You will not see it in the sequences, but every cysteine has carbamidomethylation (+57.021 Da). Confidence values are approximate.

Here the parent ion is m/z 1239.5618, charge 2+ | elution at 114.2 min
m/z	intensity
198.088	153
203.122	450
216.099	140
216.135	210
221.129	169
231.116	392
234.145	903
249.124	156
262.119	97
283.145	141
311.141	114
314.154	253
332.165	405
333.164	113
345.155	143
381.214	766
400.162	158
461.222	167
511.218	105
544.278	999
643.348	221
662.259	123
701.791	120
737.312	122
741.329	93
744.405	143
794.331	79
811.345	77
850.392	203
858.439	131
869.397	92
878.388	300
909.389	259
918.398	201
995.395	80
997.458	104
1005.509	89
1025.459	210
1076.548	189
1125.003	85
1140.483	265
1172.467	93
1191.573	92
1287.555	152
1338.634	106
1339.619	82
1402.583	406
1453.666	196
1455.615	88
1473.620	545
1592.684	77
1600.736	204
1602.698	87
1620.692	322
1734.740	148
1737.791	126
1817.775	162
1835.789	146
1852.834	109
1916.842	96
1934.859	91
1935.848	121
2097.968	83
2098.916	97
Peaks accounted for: 234.145 y2 +SK; 381.214 y3 +F; 544.278 y4 +Y; 643.348 y5 +V; 744.405 y6 +T; 858.439 y7 +N; 1005.509 y8 +F; 1076.548 y9 +A; 1191.573 y10 +D; 1338.634 y11 +F; 1453.666 y12 +D; 1600.736 y13 +F; 1737.791 y14 +H; 869.397 y14(2+); 1852.834 y15 +D; 231.116 b2 +MV; 332.165 b3 +T; 741.329 b6 +FFD; 878.388 b7 +H; 1025.459 b8 +F; 1140.483 b9 +D; 1287.555 b10 +F; 1402.583 b11 +D; 701.791 b11(2+); 1473.620 b12 +A; 737.312 b12(2+); 1620.692 b13 +F; 1734.740 b14 +N; 1835.789 b15 +T; 918.398 b15(2+); 1934.859 b16 +V; 216.135 y2-H2O; 314.154 b3-H2O; 461.222 b4-H2O; 1455.615 b12-H2O; 1817.775 b15-H2O; 909.389 b15-H2O(2+); 1916.842 b16-H2O; 203.122 a2; 850.392 a7; 997.458 a8; 1592.684 a13; 198.088 NT-H2O internal; 216.099 NT internal; 221.129 TF-CO internal; 249.124 TF internal; 262.119 FN internal; 283.145 YF-CO internal; 311.141 YF internal; 400.162 FDH internal; 511.218 TFFD internal; 1935.848 b16 M+1
Call: MVTFFDHFDFDAFNTVYFSK (high)
Mods: none
Monoisotopic mass: 2477.1038 Da
Explained intensity: 91%
Backbone bonds with an ion: 16 of 19
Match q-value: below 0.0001
Neutral mass: 2477.109 Da
Order not fixed by the main ion series: M1-V2, S19-K20

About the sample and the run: The material is from Bombyx mori. Experimental condition: material: whole animal; time: pupa, day 3 post-pupation; stage: pupa. Enzymatic digestion was performed using trypsin. Setup: Orbitrap Exploris 480, HCD.